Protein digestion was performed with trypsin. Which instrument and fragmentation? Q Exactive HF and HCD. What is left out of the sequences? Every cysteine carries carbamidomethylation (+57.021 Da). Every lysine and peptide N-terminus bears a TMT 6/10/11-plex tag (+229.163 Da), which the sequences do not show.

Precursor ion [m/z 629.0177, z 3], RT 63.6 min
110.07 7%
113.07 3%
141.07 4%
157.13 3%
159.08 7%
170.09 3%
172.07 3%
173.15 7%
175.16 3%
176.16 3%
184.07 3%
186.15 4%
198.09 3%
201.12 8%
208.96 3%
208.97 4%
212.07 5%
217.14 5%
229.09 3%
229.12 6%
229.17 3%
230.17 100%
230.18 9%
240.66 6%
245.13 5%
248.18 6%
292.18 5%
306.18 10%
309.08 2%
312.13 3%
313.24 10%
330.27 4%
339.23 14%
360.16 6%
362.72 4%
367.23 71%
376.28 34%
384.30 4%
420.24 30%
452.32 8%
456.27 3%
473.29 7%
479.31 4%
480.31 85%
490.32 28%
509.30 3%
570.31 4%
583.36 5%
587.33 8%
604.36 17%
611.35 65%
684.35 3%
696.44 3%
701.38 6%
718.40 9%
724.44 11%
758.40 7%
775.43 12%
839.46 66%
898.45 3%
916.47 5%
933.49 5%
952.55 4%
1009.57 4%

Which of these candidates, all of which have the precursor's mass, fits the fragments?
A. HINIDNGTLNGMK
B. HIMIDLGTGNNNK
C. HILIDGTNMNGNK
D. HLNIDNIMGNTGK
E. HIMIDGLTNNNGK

Candidate B. How many b and y ions does each candidate match? 4 for A, 17 for B, 5 for C, 4 for D and 12 for E.

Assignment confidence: 0.99
Identified fragments: 230.17 is intact tag, 480.31 is b2, 367.23 is b1, 839.46 is b5, 611.35 is b3, 376.28 is y1, 420.24 is b5²⁺, 490.32 is y2, 604.36 is y3, 339.23 is a1, 775.43 is y5, 724.44 is b4, 306.18 is b3²⁺, 718.40 is y4, 452.32 is a2, 201.12 is internal ID-CO, 587.33 is y3-NH3, 110.07 is Imm-H, 473.29 is y2-NH3, 758.40 is y5-NH3, 159.08 is internal GT, 701.38 is y4-NH3, 240.66 is b2²⁺, 360.16 is internal MID, 229.12 is internal ID, 217.14 is internal IM-CO, 245.13 is internal IM, 583.36 is a3, 933.49 is y7, 916.47 is y7-NH3, 141.07 is internal GT-H2O, 362.72 is b4²⁺, 1009.57 is b7, 952.55 is b6, 696.44 is a4, 172.07 is internal GN, 229.09 is internal NN